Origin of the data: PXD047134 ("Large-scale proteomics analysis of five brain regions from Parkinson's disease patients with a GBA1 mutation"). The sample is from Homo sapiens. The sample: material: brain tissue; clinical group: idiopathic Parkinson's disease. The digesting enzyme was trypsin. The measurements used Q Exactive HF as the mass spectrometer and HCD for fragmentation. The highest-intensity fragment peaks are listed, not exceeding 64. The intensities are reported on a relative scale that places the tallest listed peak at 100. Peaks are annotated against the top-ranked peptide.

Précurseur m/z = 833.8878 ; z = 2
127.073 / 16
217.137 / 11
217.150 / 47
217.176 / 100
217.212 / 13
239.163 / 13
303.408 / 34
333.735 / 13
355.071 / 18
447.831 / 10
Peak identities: 217.150 -> y2
Leading candidate: QQNAQGGFSSTQDTVV, probability 55%
Measured neutral mass: 1665.761 Da